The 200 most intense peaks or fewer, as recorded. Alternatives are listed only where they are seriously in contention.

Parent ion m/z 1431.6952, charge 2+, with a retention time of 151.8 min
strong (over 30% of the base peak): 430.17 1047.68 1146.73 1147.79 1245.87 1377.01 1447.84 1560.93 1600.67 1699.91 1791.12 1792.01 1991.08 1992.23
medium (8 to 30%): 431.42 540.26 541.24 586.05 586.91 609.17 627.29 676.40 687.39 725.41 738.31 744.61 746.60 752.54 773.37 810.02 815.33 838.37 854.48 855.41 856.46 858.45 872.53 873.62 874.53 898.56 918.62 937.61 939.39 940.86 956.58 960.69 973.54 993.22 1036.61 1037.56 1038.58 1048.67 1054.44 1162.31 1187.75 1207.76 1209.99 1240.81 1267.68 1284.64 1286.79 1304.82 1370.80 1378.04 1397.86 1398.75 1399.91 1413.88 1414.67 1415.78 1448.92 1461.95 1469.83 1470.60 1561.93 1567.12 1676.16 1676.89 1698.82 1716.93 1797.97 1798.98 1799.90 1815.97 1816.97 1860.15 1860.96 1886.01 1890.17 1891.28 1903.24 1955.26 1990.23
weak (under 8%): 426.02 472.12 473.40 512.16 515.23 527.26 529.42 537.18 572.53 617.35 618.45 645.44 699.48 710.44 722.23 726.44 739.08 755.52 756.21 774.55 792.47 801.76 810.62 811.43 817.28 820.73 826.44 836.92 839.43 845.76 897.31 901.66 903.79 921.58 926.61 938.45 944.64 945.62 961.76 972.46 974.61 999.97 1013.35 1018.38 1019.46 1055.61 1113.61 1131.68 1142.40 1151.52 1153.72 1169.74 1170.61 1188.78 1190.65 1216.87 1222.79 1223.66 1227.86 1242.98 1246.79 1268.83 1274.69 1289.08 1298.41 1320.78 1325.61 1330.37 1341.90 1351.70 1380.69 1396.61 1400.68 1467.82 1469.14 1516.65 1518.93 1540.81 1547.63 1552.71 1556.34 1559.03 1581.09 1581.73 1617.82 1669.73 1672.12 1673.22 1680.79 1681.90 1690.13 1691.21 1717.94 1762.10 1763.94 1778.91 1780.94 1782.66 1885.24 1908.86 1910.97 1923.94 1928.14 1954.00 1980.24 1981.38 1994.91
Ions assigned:
  430.17 y4+
  687.39 y7+ +TGV
  873.62 y8+ +W
  960.69 y9+ +S
  1047.68 y10+ +S
  1146.73 y11+ +V
  1245.87 y12+ +V
  1377.01 y13+ +M
  1447.84 y14+ +A
  1560.93 y15+ +I
  1676.16 y16+ +D
  1791.12 y17+ +D
  1890.17 y18+ +V
  1991.08 y19+ +T
  773.37 b7+
  872.53 b8+ +V
  973.54 b9+ +T
  1187.75 b11+ +VD
  1617.82 b15+
  1716.93 b16+ +V
  1815.97 b17+ +V
  1990.23 b19+ +SS
  1227.86 y12-H2O+
  540.26 b5-NH3+
  627.29 b6-NH3+
  755.52 b7-H2O+
  854.48 b8-H2O+
  855.41 b8-NH3+
  956.58 b9-NH3+
  1169.74 b11-H2O+
  1170.61 b11-NH3+
  1284.64 b12-H2O+
  1397.86 b13-H2O+
  1398.75 b13-NH3+
  1469.83 b14-NH3+
  1698.82 b16-H2O+
  1699.91 b16-NH3+
  1797.97 b17-H2O+
  1798.98 b17-NH3+
  1886.01 b18-NH3+
  1274.69 a12+
  774.55 b7+ iso1
  856.46 b8-NH3+ iso1
  874.53 y8+ iso1
  961.76 y9+ iso1
  974.61 b9+ iso1
  1048.67 y10+ iso1
  1147.79 y11+ iso1
  1188.78 b11+ iso1
  1246.79 y12+ iso1
  1378.04 y13+ iso1
  1399.91 b13-NH3+ iso1
  1448.92 y14+ iso1
  1561.93 y15+ iso1
  1717.94 b16+ iso1
  1792.01 y17+ iso1
  1799.90 b17-NH3+ iso1
  1816.97 b17+ iso1
  1891.28 y18+ iso1
  1992.23 y19+ iso1
Possible peptides:
- QGQENSEVTVDDIAMVVSSWTGVPVSK	0.99
Chemical formula: C122H196N32O45S; Calculated monoisotopic mass: 2861.3753 Da; Explained intensity: 58%; Backbone bonds with an ion: 15 of 26; Source protein: Negative regulator of genetic competence ClpC/MecB (clpC, P37571); Position in protein: 464-490; Species: Bacillus subtilis

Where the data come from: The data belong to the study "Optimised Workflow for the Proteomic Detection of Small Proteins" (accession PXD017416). The sample analysed here came from Bacillus subtilis subsp. subtilis str. 168. Conditions of this sample: strain: 168 trp+; material: cells; extract: trypsin digest; method: LTQ Orbitrap Elite, CID. Digestion was done with trypsin. Fragmentation = CID. Expect fragment mass errors of up to 0.5 m/z.